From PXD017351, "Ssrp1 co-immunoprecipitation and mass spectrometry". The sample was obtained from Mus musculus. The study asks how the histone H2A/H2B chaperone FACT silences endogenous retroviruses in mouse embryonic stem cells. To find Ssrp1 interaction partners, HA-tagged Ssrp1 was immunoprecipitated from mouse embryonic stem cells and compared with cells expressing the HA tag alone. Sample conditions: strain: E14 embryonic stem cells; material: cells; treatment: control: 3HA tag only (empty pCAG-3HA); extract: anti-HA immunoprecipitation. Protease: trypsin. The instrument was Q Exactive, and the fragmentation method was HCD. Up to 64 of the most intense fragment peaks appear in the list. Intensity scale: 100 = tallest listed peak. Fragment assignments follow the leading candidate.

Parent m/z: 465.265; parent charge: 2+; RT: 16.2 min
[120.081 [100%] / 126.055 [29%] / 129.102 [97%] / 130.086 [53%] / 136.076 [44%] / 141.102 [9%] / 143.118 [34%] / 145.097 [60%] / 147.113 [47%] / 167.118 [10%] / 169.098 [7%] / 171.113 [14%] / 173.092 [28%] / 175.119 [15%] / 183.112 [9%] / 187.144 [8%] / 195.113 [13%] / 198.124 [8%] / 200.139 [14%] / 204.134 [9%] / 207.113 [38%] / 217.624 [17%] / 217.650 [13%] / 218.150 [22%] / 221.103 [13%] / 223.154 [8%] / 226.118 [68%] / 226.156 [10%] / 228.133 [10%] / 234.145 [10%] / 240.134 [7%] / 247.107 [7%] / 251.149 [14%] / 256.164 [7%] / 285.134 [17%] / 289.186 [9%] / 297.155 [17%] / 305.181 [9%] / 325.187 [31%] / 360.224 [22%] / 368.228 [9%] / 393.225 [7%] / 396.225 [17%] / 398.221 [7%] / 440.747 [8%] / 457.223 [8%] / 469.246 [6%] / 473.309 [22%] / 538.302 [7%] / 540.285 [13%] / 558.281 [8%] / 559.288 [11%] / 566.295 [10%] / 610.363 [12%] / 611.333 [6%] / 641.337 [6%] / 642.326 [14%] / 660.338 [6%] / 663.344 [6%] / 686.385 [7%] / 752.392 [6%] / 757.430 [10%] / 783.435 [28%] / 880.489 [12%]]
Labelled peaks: Imm-F = 120.081, y1-H2O = 129.102, y1-NH3 = 130.086, a2 = 145.097, y1 = 147.113, b2 = 173.092, y2-H2O = 200.139, y2 = 218.150, internal-LAA = 256.164, y3 = 289.186, y4 = 360.224, internal-HLAA = 393.225, internal-FHL = 398.221, b4 = 457.223, y5 = 473.309, y6 = 610.363, b6 = 641.337, y7 = 757.430
Leading candidate: TAFHLAAAK
Confidence: 0.99
Other possibilities: nothing close
Formula: C43H68N12O11
Theoretical neutral mass: 928.5131 Da
Explained intensity: 44%
Backbone bonds with an ion: 7 of 8
Protein: Ankycorbin (Rai14, Q9EP71)
Protein positions: 55-63
Measured neutral mass: 928.515 Da
Order taken from the database: T1-A2